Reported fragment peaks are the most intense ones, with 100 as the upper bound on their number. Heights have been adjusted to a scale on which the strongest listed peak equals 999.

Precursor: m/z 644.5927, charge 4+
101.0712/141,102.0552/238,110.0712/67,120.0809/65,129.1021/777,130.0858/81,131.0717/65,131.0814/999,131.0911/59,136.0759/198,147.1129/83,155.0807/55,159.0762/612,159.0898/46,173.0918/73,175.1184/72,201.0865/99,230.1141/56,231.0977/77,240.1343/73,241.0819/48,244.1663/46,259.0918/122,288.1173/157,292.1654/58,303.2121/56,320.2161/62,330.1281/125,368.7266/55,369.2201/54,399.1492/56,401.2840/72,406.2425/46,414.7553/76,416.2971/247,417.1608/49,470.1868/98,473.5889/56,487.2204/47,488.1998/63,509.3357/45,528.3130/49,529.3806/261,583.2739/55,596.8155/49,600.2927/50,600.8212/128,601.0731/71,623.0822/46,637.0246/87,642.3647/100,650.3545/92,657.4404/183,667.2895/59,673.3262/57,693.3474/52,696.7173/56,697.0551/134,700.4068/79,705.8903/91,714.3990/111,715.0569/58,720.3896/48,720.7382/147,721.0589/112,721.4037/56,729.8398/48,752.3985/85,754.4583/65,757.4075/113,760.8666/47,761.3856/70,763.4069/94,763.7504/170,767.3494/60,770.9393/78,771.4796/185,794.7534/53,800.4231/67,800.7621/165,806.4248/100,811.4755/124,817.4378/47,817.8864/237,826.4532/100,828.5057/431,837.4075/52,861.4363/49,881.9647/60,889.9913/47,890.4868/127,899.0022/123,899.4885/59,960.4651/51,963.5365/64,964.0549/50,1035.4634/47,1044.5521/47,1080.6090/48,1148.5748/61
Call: SAEEAYKQQIKEDNIGNQLLRK, 99%
Modifications: none
Elemental formula: C110H183N33O38
Calculated monoisotopic mass: 2574.3402 Da
Mass error: +0.6 ppm
Cleavages seen: 18 of 21
Observed mass: 2574.342 Da
Fragment ions: Q immonium (101.0712); E immonium (102.0552); y1-H2O (129.1021); y1-NH3 (130.0858); a2 (131.0814); Y immonium (136.0759); y1 (147.1129); b2 (159.0762); int(AE-CO) (173.0918); int(AE) (201.0865); int(EE-CO) (231.0977); int(EE-H2O) (241.0819); int(EE) (259.0918); b3 (288.1173); int(YK) (292.1654); y2 (303.2121); int(AEE) (330.1281); b4-H2O (399.1492); y7-NH3²⁺ (406.2425); y7²⁺ (414.7553); y3 (416.2971); b4 (417.1608); b5-H2O (470.1868); b5 (488.1998); y9²⁺ (528.3130); y4 (529.3806); y16³⁺ (642.3647); y11²⁺ (650.3545); y5 (657.4404); y17³⁺ (696.7173); y17³⁺ isotope (697.0551); y12-NH3²⁺ (705.8903); y12²⁺ (714.3990); y18³⁺ (720.3896); y6-NH3 (754.4583); b13²⁺ (760.8666); y19³⁺ (763.4069); y13²⁺ (770.9393); y6 (771.4796); y20³⁺ (806.4248); y7-NH3 (811.4755); b14²⁺ (817.8864); y14-NH3²⁺ (826.4532); y7 (828.5057); y15-H2O²⁺ (889.9913); y15-NH3²⁺ (890.4868); y15²⁺ (899.0022); b9 (1035.4634); b10 (1148.5748)

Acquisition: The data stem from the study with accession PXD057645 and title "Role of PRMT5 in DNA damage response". The sample material stems from Homo sapiens. Protein digestion was performed with trypsin. Fragment spectra were generated by HCD and measured on Orbitrap Exploris 240.